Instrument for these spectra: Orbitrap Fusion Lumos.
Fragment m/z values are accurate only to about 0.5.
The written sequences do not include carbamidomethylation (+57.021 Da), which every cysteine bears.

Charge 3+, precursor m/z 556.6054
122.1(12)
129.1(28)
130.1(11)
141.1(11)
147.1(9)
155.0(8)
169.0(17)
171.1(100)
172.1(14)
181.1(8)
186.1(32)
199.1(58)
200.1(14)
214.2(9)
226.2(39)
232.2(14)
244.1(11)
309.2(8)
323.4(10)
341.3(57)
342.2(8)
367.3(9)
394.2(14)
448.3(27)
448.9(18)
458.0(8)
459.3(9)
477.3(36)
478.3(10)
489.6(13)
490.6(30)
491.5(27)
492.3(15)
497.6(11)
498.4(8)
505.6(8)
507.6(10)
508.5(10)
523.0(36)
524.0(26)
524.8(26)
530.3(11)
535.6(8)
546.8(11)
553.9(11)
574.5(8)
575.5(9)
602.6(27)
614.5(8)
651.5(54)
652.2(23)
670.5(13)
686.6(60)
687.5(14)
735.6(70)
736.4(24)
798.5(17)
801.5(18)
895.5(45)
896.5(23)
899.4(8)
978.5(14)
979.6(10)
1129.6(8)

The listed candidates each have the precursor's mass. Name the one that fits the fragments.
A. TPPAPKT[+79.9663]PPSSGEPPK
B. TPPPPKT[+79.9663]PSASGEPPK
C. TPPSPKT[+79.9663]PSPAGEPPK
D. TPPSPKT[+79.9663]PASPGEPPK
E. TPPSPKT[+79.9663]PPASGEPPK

A, which is TPPAPKT[+79.9663]PPSSGEPPK. Compare the matched b and y ions: 14 for A, 12 for B, 9 for C, 9 for D and 10 for E.

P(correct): 98%
Peak assignments: y(1)-H2O at 129.1 | y(1) at 147.1 | a(2) at 171.1 | b(2)-H2O at 181.1 | b(2) at 199.1 | y(2)-H2O at 226.2 | y(2) at 244.1 | y(3) at 341.3 | b(4) at 367.3 | y(9)^2 at 448.3 | y(11)-H3PO4^2 at 553.9 | y(12)-H3PO4^2 or y(11)^2 at 602.6 | y(6) at 614.5 | y(12)^2 at 651.5 | y(14)-H3PO4^2 or y(13)^2 at 686.6 | y(14)^2 at 735.6 | y(8) at 798.5 | y(9) at 895.5 | y(9)+i at 896.5 | y(10)-H3PO4 at 978.5 | y(10)-H3PO4+i at 979.6